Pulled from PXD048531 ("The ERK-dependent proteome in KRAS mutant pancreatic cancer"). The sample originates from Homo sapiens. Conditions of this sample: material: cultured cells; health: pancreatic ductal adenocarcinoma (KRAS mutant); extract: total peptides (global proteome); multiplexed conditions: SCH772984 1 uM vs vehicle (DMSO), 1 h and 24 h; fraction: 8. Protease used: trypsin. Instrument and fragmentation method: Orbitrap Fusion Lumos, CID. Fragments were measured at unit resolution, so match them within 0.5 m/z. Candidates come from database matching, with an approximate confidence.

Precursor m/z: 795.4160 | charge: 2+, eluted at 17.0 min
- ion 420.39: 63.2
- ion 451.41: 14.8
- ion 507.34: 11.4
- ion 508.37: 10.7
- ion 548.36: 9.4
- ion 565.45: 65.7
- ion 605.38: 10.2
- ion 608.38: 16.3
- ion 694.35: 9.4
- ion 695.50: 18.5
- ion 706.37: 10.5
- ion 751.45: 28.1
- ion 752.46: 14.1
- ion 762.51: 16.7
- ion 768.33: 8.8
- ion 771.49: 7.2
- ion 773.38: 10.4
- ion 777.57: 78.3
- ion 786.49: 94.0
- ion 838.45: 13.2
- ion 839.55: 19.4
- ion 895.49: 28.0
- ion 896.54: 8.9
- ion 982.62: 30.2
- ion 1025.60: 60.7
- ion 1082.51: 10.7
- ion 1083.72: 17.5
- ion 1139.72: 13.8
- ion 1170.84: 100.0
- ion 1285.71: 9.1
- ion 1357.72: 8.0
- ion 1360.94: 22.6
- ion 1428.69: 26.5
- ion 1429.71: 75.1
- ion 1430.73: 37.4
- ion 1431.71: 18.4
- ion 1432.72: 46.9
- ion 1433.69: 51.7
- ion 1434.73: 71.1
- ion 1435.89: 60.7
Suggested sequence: (tmtpro)-DSTSGSGEGGK(tmtpro)
ID confidence: high
Also possible: none close
Molecular formula: C52[13C]14H110N14[15N]4O26
Precursor mass error: -1.0 ppm
Intensity explained: 51%
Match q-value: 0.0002
Source protein: DnaJ homolog subfamily B member 14 (DNAJB14, Q8TBM8)
Taxon: Homo sapiens
Measured neutral mass: 1588.817 Da
Order taken from the database: none
Ions assigned:
1170.84  y10
786.49  parent-18^2
565.45  y3
420.39  b1
1025.60  b8
982.62  y8
751.45  y5
895.49  y7
839.55  b6
695.50  b4
1083.72  y9
608.38  b3
451.41  y1
1139.72  b10
838.45  y6
507.34  b2
1082.51  b9
548.36  y3-17
896.54  b7